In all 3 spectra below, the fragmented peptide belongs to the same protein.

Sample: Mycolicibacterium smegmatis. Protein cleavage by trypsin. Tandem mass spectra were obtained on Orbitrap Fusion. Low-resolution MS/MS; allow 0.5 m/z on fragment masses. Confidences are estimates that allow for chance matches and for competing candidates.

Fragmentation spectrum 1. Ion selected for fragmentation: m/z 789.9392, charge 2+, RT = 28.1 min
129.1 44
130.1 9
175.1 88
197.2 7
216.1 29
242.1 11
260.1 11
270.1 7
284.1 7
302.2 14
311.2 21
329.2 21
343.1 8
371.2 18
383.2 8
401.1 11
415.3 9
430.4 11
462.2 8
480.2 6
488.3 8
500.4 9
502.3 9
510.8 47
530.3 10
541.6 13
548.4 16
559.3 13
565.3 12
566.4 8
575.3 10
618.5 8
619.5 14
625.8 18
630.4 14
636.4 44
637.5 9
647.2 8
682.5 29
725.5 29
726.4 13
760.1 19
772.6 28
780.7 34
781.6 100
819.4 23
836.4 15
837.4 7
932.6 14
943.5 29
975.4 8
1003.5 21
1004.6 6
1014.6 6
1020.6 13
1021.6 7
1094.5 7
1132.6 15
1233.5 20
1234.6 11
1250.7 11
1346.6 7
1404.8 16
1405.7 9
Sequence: SKLTEALAEAPHRR (confidence 99%)
Fragment matches: 175.1 is y1 | 565.3 is y4 | 636.4 is y5 | 836.4 is y7 | 1020.6 is y9 | 510.8 is y9++ | 575.3 is y10++ | 1250.7 is y11 | 625.8 is y11++ | 682.5 is y12++ | 216.1 is b2 | 329.2 is b3 | 559.3 is b5 | 630.4 is b6 | 943.5 is b9 | 1014.6 is b10 | 1404.8 is b13 | 618.5 is y5-H2O | 619.5 is y5-NH3 | 932.6 is y8-NH3 | 1003.5 is y9-NH3 | 1132.6 is y10-NH3 | 311.2 is b3-H2O | 725.5 is b7-H2O | 1094.5 is b11-NH3 | 780.7 is p-H2O++ | 637.5 is y5 M+1 | 837.4 is y7 M+1 | 1004.6 is y9-NH3 M+1 | 1021.6 is y9 M+1 | 1405.7 is b13 M+1

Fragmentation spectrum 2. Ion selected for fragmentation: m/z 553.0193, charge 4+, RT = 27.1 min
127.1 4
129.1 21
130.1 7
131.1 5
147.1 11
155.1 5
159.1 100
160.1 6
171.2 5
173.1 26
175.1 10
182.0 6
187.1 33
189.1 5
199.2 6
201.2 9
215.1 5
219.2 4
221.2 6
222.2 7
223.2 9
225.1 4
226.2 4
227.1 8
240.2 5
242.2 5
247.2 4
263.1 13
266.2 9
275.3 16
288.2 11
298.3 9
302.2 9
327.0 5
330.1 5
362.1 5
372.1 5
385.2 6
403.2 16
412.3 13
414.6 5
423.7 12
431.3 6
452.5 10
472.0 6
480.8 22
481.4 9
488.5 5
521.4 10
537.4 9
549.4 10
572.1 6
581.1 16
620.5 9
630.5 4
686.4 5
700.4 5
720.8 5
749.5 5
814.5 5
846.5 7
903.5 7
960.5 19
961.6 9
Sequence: SVTGEDVDM(+15.99)VSLGGPEAHHKK (confidence 99%)
Fragment matches: 147.1 is y1 | 275.3 is y2 | 412.3 is y3 | 549.4 is y4 | 620.5 is y5 | 749.5 is y6 | 846.5 is y7 | 423.7 is y7++ | 903.5 is y8 | 452.5 is y8++ | 960.5 is y9 | 480.8 is y9++ | 537.4 is y10++ | 581.1 is y11++ | 630.5 is y12++ | 187.1 is b2 | 288.2 is b3 | 173.1 is b4++ | 129.1 is y1-H2O | 159.1 is a2

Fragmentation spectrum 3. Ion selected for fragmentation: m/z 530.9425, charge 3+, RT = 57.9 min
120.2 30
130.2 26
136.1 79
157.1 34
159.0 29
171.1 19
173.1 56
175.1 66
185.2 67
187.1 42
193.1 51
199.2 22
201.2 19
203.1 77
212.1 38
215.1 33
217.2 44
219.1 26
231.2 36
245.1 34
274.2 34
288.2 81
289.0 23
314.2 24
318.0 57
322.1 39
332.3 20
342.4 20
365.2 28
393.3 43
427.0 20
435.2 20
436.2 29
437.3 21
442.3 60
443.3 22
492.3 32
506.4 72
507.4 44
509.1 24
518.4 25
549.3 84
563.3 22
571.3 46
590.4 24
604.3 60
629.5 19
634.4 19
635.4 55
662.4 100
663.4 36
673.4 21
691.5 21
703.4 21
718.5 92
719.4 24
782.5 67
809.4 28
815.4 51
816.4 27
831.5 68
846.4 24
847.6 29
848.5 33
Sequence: ALHAVGLM(+15.99)FEAM(+15.99)IR (confidence 99%)
Fragment matches: 175.1 is y1 | 288.2 is y2 | 435.2 is y3 | 506.4 is y4 | 782.5 is y6 | 185.2 is b2 | 393.3 is b4 | 492.3 is b5 | 549.3 is b6 | 662.4 is b7 | 809.4 is b8 | 157.1 is a2 or y1-H2O | 635.4 is y5 or y11++ | 120.2 is imm(F) | 663.4 is b7 M+1

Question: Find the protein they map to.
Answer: Propionyl-CoA carboxylase beta chain (MSMEG_4329, A0R0B6).

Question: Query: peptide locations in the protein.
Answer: ALHAVGLMFEAMIR (107-120), SVTGEDVDMVSLGGPEAHHKK (167-187), SKLTEALAEAPHRR (453-466).

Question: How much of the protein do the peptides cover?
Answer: 10% (49 of 474 residues).